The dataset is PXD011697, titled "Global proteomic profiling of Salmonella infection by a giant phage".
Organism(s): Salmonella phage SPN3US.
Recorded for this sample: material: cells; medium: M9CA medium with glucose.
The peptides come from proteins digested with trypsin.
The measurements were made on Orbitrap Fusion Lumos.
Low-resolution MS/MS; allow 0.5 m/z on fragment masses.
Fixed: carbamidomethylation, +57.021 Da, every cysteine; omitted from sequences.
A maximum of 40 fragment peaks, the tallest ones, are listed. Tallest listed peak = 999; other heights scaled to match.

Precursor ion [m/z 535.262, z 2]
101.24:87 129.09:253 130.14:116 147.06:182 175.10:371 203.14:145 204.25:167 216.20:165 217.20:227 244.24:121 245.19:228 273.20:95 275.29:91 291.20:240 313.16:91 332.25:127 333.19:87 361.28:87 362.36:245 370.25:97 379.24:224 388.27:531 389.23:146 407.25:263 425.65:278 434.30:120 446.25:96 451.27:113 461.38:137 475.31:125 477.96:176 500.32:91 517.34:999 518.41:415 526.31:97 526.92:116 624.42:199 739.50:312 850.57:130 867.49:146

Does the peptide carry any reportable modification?
No, none.

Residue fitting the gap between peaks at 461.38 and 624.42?
The interval measures 163.04 and matches tyrosine (Y), residue mass 163.06.

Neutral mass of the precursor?
Neutral mass: 1068.509 Da; formula: (m/z − 1.00728) × 2.

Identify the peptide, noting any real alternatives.
DSQDYVSKK
Confidence in the match: very high
Other candidates: -

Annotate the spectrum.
{"147.06": "y_1+", "175.10": "a_2+", "203.14": "b_2+", "275.29": "y_2+", "313.16": "b_3-H2O+", "362.36": "y_3+", "370.25": "y_6++", "434.30": "y_7++", "446.25": "b_4+", "461.38": "y_4+", "477.96": "y_8++", "526.31": "precursor-H2O++", "624.42": "y_5+", "739.50": "y_6+", "867.49": "y_7+"}

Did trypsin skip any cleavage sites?
Yes, 1; the enzyme did not cut after K8.

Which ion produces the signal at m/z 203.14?
m/z 203.14 is labelled b_2+, which refers to the first 2 residues (DS), charge 1+.